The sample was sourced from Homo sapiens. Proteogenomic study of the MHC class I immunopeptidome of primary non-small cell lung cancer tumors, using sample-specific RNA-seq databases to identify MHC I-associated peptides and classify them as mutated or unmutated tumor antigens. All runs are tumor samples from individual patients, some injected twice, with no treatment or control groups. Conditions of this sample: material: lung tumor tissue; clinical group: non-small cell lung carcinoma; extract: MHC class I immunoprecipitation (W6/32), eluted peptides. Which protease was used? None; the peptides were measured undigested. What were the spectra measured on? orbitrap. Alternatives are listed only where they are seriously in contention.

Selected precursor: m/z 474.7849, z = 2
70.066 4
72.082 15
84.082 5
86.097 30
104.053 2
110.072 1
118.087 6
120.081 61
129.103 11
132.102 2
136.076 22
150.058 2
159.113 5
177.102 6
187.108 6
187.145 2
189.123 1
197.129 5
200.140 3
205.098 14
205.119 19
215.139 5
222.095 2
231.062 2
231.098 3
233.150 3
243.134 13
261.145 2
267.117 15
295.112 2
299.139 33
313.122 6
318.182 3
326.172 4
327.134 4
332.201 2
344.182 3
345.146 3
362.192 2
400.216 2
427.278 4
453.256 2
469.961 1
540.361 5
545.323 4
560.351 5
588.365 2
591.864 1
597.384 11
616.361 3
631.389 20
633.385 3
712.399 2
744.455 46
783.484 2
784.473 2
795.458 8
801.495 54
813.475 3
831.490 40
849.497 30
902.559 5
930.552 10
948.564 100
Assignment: FGLARAKSV
Probability: 0.99
Mods: none | Chemical formula: C43H73N13O11 | Calculated mass: 947.5553 Da | Error: -0.0 ppm | Cleavages seen: 8 of 8
Peak assignments: 72.082 Imm-V, 84.082 Imm-K-17, 86.097 Imm-L/I, 118.087 y1, 120.081 Imm-F, 177.102 a2, 187.108 y2-18, 200.140 AK internal, 205.098 b2, 205.119 y2, 318.182 b3, 427.278 ARAK internal, 545.323 b5, 560.351 y5, 588.365 a6, 616.361 b6, 631.389 y6, 744.455 b7, 783.484 y8-18, 784.473 y8-17, 801.495 y8, 813.475 b8-18, 831.490 b8, 948.564 precursor